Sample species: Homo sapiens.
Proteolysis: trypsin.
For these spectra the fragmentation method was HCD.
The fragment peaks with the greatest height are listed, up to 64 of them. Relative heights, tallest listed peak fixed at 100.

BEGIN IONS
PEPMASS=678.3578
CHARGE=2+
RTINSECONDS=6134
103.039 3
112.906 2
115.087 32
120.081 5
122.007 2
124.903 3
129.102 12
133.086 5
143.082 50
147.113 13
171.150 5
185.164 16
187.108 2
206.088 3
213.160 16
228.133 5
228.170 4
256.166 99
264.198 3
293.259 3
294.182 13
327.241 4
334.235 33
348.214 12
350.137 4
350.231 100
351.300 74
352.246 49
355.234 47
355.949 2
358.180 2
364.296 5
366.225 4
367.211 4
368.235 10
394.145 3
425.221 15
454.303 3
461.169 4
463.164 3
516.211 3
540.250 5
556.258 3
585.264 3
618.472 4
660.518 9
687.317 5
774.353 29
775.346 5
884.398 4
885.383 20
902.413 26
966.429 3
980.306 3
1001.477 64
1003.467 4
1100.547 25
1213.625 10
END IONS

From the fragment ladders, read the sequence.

For the precursor at m/z 678.3578 in charge state 2+, the neutral mass is 1354.701 Da.

The y ladder begins at 19.018 (water plus a proton) and is read from the C-terminus:
y1 147.113: +128.095 = K
y2 294.182: +147.069 = F
y3 425.221: +131.039 = M
y4 540.250: +115.029 = D
y5 687.317: +147.067 = F
y6 774.353: +87.036 = S
y7 902.413: +128.060 = Q
y8 1001.477: +99.064 = V
y9 1100.547: +99.070 = V
y10 1213.625: +113.078 = L/I
The whole peptide (MH+) lies 142.08 above the last y ion, matching possibly A + A

b ions in order from the N-terminus, measured from a proton (1.007):
b? 143.082: +142.075 = possibly A + A
b? 256.166: +113.084 = L/I
b? 355.234: +99.068 = V
b? 454.303: +99.069 = V

Result: [142.075]LVVQSFDMFK, incomplete where a mass is shown. Leu and Ile weigh the same, so both are written L.

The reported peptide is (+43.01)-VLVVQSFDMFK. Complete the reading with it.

Gap 142.075 -> (+43.01)-V (142.074)
The whole peptide comes to 1354.696 Da, against 1354.701 measured.

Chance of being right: 99%
Matched peaks: 115.087 a1, 120.081 imm. F, 129.102 y1-H2O, 143.082 b1, 147.113 y1, 185.164 LV-CO internal, 213.160 LV internal, 228.133 VQ internal, 228.170 a2, 256.166 b2, 294.182 y2, 327.241 a3, 350.137 SFD internal, 355.234 b3, 394.145 FDM internal, 425.221 y3, 454.303 b4, 540.250 y4, 687.317 y5, 774.353 y6, 884.398 y7-H2O, 885.383 y7-NH3, 902.413 y7, 1001.477 y8, 1100.547 y9, 1213.625 y10